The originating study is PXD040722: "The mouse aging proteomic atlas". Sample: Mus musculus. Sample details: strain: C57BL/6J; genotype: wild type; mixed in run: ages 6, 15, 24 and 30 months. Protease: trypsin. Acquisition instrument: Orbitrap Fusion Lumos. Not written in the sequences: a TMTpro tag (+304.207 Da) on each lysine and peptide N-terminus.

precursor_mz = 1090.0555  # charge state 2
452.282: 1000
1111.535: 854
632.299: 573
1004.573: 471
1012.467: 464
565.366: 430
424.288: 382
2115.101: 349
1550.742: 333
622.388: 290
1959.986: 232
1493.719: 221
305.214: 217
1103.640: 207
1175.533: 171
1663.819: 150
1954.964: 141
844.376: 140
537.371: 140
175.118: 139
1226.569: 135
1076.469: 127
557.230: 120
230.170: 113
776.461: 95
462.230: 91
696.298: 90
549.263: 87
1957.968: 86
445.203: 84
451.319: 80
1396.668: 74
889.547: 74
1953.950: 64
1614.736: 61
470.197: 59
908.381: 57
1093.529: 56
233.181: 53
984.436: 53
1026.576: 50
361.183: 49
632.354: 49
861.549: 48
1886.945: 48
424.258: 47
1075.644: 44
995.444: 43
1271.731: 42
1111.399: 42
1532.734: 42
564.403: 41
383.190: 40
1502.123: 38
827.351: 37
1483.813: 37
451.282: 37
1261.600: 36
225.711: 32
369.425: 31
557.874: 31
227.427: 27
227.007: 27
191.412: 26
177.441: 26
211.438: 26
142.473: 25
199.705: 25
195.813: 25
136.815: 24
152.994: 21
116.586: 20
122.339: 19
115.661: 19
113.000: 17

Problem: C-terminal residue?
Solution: Arginine [R].

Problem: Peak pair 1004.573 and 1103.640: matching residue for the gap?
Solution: Taking the difference yields 99.067, in agreement with valine (V), residue mass 99.068.

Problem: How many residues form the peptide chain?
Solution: 18 amino acid residues.

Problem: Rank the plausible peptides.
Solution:
#1 FIGPGIDVPAPDM[Oxidation]STGER (0.99)

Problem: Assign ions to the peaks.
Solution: 452.28: b1 | 1111.54: y11-64 | 632.30: y6-64 | 1004.57: b7 | 1012.47: y10-64 | 565.37: b2 | 424.29: a1 | 1550.74: y16-64 | 622.39: b3 | 1493.72: y15-64 | 305.21: intact tag | 1103.64: b8 | 1175.53: y11 | 1663.82: y17-64 | 844.38: y8-64 | 537.37: a2 | 175.12: y1 | 1226.57: y12-64 | 1076.47: y10 | 776.46: b5 | 462.23: y4 | 696.30: y6 | 549.26: y5 | 445.20: y4-17 | 1396.67: y14-64 | 889.55: b6 | 1614.74: y16 | 908.38: y8 | 361.18: y3 | 861.55: a6 | 1075.64: a8 | 1271.73: b10 | 383.19: internal PGID | 1483.81: b12

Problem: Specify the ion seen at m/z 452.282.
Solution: Peak m/z 452.282 -> b1: the first residue (F), charge 1+.

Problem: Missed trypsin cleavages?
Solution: The peptide contains none.